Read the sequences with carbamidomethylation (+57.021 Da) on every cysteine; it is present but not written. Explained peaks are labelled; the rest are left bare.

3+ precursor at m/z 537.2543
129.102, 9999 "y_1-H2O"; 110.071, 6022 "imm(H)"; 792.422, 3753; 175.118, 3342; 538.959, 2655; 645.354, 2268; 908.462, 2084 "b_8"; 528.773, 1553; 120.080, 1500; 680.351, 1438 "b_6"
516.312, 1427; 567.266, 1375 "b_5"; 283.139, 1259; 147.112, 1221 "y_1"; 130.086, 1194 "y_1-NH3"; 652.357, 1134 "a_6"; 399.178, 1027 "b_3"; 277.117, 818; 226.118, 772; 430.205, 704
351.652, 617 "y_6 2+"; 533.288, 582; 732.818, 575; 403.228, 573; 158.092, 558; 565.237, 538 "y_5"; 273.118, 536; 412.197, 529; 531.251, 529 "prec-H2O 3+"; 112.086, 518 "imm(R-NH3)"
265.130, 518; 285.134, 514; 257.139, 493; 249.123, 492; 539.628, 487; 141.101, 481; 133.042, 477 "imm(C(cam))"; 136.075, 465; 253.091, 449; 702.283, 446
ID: (pyro)-QMRPAILDHCSGNK
How sure: strong
Modifications: cyclisation to pyroglutamate on the N-terminus
Calculated monoisotopic mass: 1608.7501 Da
Explained intensity: 50%
Cleavages seen: 6 of 13
Protein: Actin-related protein 8 (ACTR8, Q9H981)
Species: Homo sapiens
Measured neutral mass: 1608.741 Da
Order not fixed by the main ion series: Q1-R3, P4-A5, L7-D8, C10-N13

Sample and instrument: Sample: Homo sapiens. Experimental condition: strain: Expi293F; material: purified recombinant PBAF complex bound to acetylated nucleosome; treatment: DSS cross-linking with ADP-BeF3. Peptides were produced with trypsin as the protease. Precursors were fragmented using HCD; instrument: Q Exactive.